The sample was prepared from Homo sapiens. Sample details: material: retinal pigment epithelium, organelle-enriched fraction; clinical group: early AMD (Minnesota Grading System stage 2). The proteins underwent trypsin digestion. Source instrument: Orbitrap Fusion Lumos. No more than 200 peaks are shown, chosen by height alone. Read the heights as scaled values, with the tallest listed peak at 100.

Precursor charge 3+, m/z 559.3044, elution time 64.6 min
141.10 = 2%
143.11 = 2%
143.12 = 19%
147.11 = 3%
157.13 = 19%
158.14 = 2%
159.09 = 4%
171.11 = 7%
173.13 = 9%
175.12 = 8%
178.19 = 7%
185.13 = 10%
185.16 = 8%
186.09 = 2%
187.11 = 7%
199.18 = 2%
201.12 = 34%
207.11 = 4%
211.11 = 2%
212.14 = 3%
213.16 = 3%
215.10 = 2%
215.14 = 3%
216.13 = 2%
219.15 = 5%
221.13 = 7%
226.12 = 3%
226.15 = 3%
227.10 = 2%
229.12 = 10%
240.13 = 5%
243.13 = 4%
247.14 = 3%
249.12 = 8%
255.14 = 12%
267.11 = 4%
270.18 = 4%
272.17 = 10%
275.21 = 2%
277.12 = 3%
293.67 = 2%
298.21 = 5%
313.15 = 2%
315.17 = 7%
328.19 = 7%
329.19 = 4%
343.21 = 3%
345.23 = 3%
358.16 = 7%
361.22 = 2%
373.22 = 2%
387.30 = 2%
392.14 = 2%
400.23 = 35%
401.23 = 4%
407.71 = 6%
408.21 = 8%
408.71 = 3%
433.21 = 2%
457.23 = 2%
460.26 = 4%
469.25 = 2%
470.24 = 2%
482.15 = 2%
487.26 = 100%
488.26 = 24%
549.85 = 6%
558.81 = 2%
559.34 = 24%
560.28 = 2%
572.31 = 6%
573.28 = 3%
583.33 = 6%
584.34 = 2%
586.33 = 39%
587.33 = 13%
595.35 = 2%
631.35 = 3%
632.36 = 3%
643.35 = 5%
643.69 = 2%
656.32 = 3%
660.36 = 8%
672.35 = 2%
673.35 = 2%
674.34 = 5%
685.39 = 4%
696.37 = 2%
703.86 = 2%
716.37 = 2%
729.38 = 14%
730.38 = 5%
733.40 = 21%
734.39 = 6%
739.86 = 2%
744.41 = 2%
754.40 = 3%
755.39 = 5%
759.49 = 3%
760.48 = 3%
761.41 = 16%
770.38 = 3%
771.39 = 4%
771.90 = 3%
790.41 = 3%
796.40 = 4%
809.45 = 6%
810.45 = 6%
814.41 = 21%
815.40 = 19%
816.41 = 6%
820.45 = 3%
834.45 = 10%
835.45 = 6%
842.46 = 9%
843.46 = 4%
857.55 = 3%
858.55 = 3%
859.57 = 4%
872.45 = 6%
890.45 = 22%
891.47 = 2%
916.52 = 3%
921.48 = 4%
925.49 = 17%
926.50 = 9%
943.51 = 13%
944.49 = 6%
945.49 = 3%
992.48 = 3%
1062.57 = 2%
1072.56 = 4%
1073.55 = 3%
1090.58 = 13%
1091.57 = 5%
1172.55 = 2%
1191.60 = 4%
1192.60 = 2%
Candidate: GIVSKDEITFVSGAPR
Certainty: almost certain, 99%
Alternatives: none
Bond coverage: 12 of 15; Species: Homo sapiens; Residues whose order the peaks leave open: G1-I2, S4-K5, D6-E7
Assignments: 143.12 a2, 171.11 b2, 175.12 y1, 185.16 int. IV-CO, 187.11 int. VS, 213.16 int. IV, 215.14 int. IT, 216.13 int. SK, 219.15 int. FV-CO, 221.13 int. TF-CO, 226.12 int. GAP, 243.13 int. EI, 247.14 int. FV, 249.12 int. TF, 255.14 y2-NH3, 270.18 b3, 272.17 y2, 293.67 y6++, 313.15 int. SGAP, 315.17 int. VSGA, 343.21 y3, 400.23 y4, 401.23 y4 isotope, 469.25 y5-H2O, 470.24 y5-NH3, 487.26 y5, 488.26 y5 isotope, 586.33 y6, 587.33 y6 isotope, 703.86 y13++, 716.37 y7-NH3, 729.38 b7, 733.40 y7, 734.39 y7 isotope, 744.41 y14-H2O++, 834.45 y8, 835.45 y8 isotope, 842.46 b8, 843.46 b8 isotope, 925.49 b9-H2O, 926.50 b9-H2O isotope, 943.51 b9, 1072.56 b10-H2O, 1073.55 b10-NH3, 1090.58 b10, 1091.57 b10 isotope, 1191.60 y11, 1192.60 y11 isotope
Probable co-eluting peptide: DIETSLDAVR (2+), giving 229.12 b2, 345.23 y3, 358.16 b3, 660.36 y6, 761.41 y7, 890.45 y8